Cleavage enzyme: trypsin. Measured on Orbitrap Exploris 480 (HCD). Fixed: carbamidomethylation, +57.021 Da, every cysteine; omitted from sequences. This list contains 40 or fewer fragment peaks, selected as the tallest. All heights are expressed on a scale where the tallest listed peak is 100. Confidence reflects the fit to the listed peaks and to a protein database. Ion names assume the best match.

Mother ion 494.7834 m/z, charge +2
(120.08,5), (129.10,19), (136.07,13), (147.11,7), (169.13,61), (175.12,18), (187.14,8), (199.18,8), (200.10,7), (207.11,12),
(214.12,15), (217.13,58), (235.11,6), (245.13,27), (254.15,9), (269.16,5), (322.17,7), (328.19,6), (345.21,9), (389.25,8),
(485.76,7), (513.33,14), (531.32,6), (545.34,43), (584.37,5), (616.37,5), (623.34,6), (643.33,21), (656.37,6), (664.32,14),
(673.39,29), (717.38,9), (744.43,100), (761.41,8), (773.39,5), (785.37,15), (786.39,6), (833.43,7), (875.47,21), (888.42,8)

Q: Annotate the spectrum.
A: 175.12 (y(1) +R), 389.25 (y(3) +TL), 545.34 (y(5) +GV), 673.39 (y(6) +Q), 744.43 (y(7) +A), 875.47 (y(8) +M), 245.13 (b(2) +LM), 656.37 (y(6)-NH3), 328.19 (y(6)-H2O^2+), 217.13 (a(2)), 200.10 (AQ internal)

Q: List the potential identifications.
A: {"LMAQGVTLR": "near certain, 99%"}

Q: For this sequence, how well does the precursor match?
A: Calculated m/z 494.7840 implies an error of -1.3 ppm.

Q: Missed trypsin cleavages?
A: Zero missed sites.

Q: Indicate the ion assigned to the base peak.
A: The peak at m/z 744.43 comes from y(7), that is, the last 7 residues (AQGVTLR), charge 1+.